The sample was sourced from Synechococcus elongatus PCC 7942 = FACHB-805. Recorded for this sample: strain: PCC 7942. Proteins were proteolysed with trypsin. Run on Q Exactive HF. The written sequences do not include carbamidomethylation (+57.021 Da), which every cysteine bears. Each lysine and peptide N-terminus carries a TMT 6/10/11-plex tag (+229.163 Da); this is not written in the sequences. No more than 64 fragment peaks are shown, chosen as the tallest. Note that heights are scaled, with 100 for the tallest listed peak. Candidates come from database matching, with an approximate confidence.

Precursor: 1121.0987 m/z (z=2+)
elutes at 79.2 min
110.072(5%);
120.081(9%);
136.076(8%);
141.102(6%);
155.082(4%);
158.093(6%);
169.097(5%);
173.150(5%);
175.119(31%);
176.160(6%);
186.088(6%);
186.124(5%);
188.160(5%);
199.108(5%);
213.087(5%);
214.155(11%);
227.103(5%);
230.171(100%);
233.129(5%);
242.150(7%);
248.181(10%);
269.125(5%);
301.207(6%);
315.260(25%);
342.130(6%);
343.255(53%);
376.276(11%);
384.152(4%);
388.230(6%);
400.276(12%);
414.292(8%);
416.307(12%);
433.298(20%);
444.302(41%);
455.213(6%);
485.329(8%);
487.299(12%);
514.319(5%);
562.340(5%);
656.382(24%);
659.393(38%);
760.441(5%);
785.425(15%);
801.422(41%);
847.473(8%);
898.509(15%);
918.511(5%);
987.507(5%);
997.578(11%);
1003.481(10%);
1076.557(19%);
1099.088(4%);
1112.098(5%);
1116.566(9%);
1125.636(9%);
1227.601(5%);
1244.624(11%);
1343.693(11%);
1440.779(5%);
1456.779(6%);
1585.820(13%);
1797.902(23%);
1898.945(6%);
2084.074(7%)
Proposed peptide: LTPDELVQLSDANEVAAAR (almost certain)
Modified residues: only the fixed ones | Elemental formula: C93[13C]4H162N25[15N]O34 | Precursor error: -1.0 ppm | Intensity explained: 69% | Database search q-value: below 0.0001 | Measured neutral mass: 2240.183 Da
Annotation:
| m/z | ion |
|---|---|
| 158.09 | y1-NH3 |
| 175.12 | y1 |
| 186.09 | internal AN |
| 199.11 | internal TP |
| 213.09 | internal PD |
| 214.16 | internal QL-CO |
| 230.17 | tag ion |
| 242.15 | internal QL |
| 315.26 | a1 |
| 342.13 | internal PDE |
| 343.26 | b1 |
| 388.23 | y4 |
| 416.31 | a2 |
| 444.30 | b2 |
| 455.21 | internal PDEL |
| 487.30 | y5 |
| 656.38 | b4 |
| 785.43 | b5 |
| 801.42 | y8 |
| 898.51 | b6 |
| 997.58 | b7 |
| 1003.48 | y10 |
| 1112.10 | parent-H2O++ |
| 1116.57 | y11 |
| 1125.64 | b8 |
| 1227.60 | y12-NH3 |
| 1244.62 | y12 |
| 1343.69 | y13 |
| 1440.78 | b11 |
| 1456.78 | y14 |
| 1585.82 | y15 |
| 1797.90 | y17 |
| 1898.95 | y18 |